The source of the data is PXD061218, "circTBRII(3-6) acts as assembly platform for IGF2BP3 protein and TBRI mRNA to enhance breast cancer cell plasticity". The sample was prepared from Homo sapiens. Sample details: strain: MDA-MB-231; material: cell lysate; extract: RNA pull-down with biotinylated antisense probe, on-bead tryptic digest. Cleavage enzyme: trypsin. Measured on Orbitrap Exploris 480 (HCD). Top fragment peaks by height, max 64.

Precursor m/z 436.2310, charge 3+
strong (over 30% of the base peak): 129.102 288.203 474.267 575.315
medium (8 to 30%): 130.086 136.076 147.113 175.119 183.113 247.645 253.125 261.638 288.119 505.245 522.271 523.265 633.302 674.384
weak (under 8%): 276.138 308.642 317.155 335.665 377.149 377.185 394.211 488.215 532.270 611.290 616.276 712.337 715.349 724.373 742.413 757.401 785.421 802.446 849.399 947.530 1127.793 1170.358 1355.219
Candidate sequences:
#1 KM[Oxidation]TQQVTGELR (0.99)
Molecular formula: C53H95N17O19S
Calculated monoisotopic mass: 1305.6711 Da
Intensity explained: 61%
Backbone bonds with an ion: 8 of 10
From protein: Bifunctional 3'-5' exonuclease/ATP-dependent helicase WRN (WRN, Q14191)
Location: 775-785
Protein's organism: Homo sapiens
Order taken from the database: K1-M2, G8-E9
Annotation: 575.315 -> y5; 474.267 -> y4; 288.203 -> y2; 175.119 -> y1; 674.384 -> y6; 633.302 -> b5; 505.245 -> b4; 253.125 -> b4^2+; 288.119 -> internal TGE; 616.276 -> b5-NH3; 488.215 -> b4-NH3; 276.138 -> b2; 317.155 -> b5^2+; 377.149 -> internal M[Oxidation]TQ; 308.642 -> b5-NH3^2+; 377.185 -> b3; 785.421 -> y7-NH3; 802.446 -> y7; 715.349 -> b6-NH3